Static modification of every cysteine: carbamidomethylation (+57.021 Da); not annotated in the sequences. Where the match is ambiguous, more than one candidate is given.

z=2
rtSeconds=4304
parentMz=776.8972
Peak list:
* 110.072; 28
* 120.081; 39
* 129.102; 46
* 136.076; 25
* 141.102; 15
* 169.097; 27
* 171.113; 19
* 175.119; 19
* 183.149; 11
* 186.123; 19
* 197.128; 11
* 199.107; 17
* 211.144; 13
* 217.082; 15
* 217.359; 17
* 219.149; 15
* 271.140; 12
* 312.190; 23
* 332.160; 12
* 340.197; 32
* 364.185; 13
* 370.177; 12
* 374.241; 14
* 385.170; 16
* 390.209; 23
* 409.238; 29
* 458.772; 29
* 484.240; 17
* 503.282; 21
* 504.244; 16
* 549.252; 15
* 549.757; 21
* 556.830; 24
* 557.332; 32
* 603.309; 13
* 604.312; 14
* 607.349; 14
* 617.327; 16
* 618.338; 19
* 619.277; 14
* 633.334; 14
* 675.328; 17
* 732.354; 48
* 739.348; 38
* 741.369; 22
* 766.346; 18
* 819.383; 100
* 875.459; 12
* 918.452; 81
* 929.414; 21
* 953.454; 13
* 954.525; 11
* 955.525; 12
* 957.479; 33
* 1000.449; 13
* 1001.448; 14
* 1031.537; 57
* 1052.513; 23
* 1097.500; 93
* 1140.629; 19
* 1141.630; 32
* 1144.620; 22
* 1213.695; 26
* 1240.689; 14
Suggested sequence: GTSYLLVSGGDEGGLK [99%]
Modifications: none
Matched intensity: 31%
Bond coverage: 8 of 15
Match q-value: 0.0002
Species: Phaffia rhodozyma
Neutral mass: 1551.780 Da
Order taken from the database: G1-Y4, G10-D11, G13-K16
Annotation:
374.241  y4+
503.282  y5+
675.328  y7+
732.354  y8+
819.383  y9+
918.452  y10+
1031.537  y11+
1144.620  y12+
129.102  y1-H2O+
504.244  b5-H2O+
617.327  b6-H2O+
364.185  internal SYL
136.076  immonium Y

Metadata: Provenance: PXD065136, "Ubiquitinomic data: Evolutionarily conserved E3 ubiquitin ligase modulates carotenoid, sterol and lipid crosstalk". Taxonomy: Phaffia rhodozyma. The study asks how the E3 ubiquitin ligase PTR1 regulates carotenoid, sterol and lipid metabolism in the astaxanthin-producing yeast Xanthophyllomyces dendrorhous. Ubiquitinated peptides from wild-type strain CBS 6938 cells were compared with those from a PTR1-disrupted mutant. Conditions of this sample: strain: CBS 6938; genotype: wild type; material: cells; time: 12 h culture; extract: K-ε-GG ubiquitin remnant peptide enrichment. Enzyme: trypsin. The instrument in this experiment was Q Exactive HF-X; ions were fragmented by HCD.